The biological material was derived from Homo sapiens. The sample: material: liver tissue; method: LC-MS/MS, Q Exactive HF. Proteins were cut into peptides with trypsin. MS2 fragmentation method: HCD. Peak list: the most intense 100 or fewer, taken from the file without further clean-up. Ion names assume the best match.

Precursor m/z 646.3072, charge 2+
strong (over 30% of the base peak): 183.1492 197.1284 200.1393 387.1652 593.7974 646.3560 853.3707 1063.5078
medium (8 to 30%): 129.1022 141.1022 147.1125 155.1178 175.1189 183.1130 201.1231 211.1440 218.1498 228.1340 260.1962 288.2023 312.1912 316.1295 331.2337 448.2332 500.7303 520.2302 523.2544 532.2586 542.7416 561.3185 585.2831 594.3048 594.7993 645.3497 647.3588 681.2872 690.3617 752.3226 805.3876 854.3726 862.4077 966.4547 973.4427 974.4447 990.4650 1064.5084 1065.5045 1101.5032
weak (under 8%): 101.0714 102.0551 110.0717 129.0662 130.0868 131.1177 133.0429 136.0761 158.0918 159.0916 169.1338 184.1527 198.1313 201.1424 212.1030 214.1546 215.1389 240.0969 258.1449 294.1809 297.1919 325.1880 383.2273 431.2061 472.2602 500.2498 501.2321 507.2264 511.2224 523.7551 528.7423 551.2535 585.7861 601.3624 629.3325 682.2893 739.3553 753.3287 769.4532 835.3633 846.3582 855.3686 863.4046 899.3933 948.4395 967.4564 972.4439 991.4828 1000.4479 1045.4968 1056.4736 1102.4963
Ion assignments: 102.0551 immonium E, 129.1022 y1-H2O, 130.0868 y1-NH3, 133.0429 immonium C(cam), 147.1125 y1, 200.1393 a2, 201.1231 y2-NH3, 201.1424 a2 M+1, 218.1498 y2, 228.1340 b2, 294.1809 internal PLT-H2O, 297.1919 a3, 312.1912 internal PLT, 325.1880 b3, 383.2273 internal PLTA, 507.2264 y4, 523.2544 y10-H2O 2+, 523.7551 y10-H2O 2+ M+1, 532.2586 y10 2+, 681.2872 y6, 682.2893 y6 M+1, 752.3226 y7, 753.3287 y7 M+1, 835.3633 y8-H2O, 853.3707 y8, 854.3726 y8 M+1, 855.3686 y8 M+2, 948.4395 y9-H2O, 966.4547 y9, 967.4564 y9 M+1, 1045.4968 y10-H2O, 1056.4736 b10-NH3, 1063.5078 y10, 1064.5084 y10 M+1, 1065.5045 y10 M+2
What it could be: {"NIPLTASSC[Carbamidomethyl]EAK via the M+1 peak": 0.90}
Matched intensity: 38%
Protein: Phosphatidylinositol 3,4,5-trisphosphate 5-phosphatase 1 (INPP5D, Q92835)
Position in protein: 130-141
Precursor neutral mass: 1290.600 Da (M+1 peak)
Order not fixed by the main ion series: N1-I2, C9-E10